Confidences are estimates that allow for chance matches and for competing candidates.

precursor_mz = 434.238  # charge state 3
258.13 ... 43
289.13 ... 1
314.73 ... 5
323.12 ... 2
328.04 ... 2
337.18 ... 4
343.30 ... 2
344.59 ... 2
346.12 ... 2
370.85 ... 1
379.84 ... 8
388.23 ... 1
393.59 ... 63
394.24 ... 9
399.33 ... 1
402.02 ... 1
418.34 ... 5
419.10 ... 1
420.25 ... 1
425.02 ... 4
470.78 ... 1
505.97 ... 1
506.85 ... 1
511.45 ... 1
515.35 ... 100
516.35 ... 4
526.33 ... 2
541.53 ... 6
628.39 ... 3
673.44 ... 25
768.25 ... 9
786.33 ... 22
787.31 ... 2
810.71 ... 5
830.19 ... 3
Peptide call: NKPVSFLPENR (prob. 99%)
Mods: none
Monoisotopic mass: 1299.6935 Da
Intensity explained: 81%
Cleavages seen: 4 of 10
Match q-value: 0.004
Observed mass: 1299.692 Da
Termini: one end was not made by the enzyme
Assigned peaks: y3 at 418.34 | y4 at 515.35 | y4^2 at 258.13 | y5 at 628.39 | y5^2 at 314.73 | b5 at 526.33 | b6 at 673.44 | b6^2 at 337.18 | b7 at 786.33 | b7^2 at 393.59 | b3-NH3 at 323.12 | y4+i at 516.35 | b7+i at 787.31

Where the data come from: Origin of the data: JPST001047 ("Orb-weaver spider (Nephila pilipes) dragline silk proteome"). Species sampled: Nephila pilipes. Recorded for this sample: material: dragline silk. The protease used was trypsin. The mass spectrometer was LTQ Orbitrap. Fragment tolerance: 0.5 m/z.